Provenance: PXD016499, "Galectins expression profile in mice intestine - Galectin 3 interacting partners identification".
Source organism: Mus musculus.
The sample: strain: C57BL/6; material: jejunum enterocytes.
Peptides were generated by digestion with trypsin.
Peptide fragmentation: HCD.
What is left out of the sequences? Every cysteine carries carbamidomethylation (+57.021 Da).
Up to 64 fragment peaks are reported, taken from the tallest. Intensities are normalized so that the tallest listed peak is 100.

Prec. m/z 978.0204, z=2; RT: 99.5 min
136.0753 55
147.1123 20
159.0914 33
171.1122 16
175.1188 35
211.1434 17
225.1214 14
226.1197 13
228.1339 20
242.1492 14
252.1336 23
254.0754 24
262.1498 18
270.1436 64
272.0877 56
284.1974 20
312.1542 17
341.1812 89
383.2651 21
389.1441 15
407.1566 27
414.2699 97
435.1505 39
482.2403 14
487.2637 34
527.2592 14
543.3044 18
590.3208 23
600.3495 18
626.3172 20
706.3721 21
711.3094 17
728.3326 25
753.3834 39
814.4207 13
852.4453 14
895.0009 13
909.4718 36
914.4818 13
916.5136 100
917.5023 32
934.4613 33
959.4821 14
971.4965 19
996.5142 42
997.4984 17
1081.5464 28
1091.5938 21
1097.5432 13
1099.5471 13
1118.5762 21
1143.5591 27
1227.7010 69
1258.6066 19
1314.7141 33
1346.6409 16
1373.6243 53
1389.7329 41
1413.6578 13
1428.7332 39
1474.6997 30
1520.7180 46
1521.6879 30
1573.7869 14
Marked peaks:
ion	m/z
Imm-Y	136.0753
y1	147.1123
Imm-W	159.0914
a2	242.1492
b2-H2O	252.1336
b2	270.1436
b3	341.1812
y4	414.2699
b4	527.2592
y6	706.3721
b6-NH3	711.3094
b6	728.3326
y8	916.5136
y11	1227.7010
y12	1314.7141
Hits:
#1 (+42.01)-INAWNSPTLPIYEPGLK: 85%
#2 something else: 15%
Molecular formula: C92H139N21O26
Calculated monoisotopic mass: 1954.0200 Da
Matched intensity: 36%
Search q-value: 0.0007
Protein: UDP-glucose 6-dehydrogenase (Ugdh, O70475)
Protein positions: 42-58
Protein's organism: Mus musculus
Precursor neutral mass: 1954.026 Da